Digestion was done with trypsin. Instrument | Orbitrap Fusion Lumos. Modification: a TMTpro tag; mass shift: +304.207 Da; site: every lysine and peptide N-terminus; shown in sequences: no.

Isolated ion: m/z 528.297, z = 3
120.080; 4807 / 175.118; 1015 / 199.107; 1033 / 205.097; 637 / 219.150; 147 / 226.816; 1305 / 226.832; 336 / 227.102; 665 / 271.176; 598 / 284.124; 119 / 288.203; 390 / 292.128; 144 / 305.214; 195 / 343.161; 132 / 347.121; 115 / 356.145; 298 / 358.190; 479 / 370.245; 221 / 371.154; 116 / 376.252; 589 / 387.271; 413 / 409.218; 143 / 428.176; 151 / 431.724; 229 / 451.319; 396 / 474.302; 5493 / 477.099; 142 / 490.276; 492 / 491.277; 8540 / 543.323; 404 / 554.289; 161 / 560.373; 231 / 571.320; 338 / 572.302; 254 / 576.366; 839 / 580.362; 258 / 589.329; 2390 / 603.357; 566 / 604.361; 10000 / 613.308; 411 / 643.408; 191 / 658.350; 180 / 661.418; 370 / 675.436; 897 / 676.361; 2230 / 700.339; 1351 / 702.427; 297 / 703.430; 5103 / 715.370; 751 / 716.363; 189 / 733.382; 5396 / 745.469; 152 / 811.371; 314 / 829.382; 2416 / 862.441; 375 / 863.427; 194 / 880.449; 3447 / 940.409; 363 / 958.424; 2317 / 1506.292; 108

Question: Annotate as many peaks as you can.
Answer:
175.118 y1
288.203 y2
387.271 y3
474.302 y4
589.329 y5
676.361 y6
733.382 y7
880.449 y8
376.252 b1
491.277 b2
604.361 b3
703.430 b4
271.176 y2-NH3
370.245 y3-NH3
571.320 y5-H2O
572.302 y5-NH3
658.350 y6-H2O
715.370 y7-H2O
716.363 y7-NH3
358.190 y7-H2O²⁺
862.441 y8-H2O
863.427 y8-NH3
431.724 y8-H2O²⁺
576.366 a3
675.436 a4
205.097 int FG
292.128 int FGS
347.121 int GSN[Deamidated]S
120.080 immonium F
305.214 tag ion

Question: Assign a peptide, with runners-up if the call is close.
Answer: ADLVFGSN[Deamidated]SVLR
Confidence in the match: 0.99